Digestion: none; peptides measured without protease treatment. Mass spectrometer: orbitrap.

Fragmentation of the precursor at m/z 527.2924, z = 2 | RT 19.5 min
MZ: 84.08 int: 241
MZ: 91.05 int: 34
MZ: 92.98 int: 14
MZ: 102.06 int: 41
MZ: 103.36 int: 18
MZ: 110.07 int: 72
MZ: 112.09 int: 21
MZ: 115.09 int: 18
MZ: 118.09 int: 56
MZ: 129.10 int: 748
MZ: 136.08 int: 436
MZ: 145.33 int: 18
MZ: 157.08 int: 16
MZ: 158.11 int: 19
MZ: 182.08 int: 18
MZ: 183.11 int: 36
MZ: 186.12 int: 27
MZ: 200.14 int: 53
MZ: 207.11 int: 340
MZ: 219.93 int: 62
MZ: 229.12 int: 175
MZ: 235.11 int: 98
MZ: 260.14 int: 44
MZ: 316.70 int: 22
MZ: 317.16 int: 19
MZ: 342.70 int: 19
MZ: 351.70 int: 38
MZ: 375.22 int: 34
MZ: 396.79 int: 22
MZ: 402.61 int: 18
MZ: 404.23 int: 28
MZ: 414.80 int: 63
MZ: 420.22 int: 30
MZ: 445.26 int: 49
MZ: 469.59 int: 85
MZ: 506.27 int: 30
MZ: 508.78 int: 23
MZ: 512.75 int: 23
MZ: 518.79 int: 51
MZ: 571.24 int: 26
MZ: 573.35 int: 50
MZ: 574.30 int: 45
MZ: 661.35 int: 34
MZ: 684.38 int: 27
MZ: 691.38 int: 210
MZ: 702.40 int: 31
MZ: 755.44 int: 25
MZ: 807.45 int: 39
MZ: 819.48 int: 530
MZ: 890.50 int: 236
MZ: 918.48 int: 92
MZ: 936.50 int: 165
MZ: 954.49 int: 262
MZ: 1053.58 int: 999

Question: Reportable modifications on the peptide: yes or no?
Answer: No, none to report.

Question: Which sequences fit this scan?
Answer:
#1 YAKGKMKEV - 0.99

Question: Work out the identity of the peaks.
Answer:
y1	118.09
y3	375.22
y4	506.27
y6	691.38
y7	819.48
y8	890.50
b2	235.11
b4	420.22
b7	807.45
b7 2+	404.23
b8	936.50
y2-H2O	229.12
b6-H2O	661.35
b8-H2O	918.48
a2	207.11
prec	1053.58
internal KG	186.12
internal AK	200.14
internal KM	260.14
internal KGKM	445.26
imm(K-NH3)	84.08
imm(E)	102.06
imm(Y)	136.08

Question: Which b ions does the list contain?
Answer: b2, b4, b7 and b8.

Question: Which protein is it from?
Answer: Arrestin domain-containing protein 3 (ARRDC3, Q96B67), residues 235 to 243.

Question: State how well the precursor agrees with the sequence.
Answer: A theoretical m/z of 527.2917 puts the error at +1.3 ppm.

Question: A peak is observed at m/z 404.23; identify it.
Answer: At m/z 404.23: b7 2+, corresponding to the first 7 residues (YAKGKMK), charge 2+.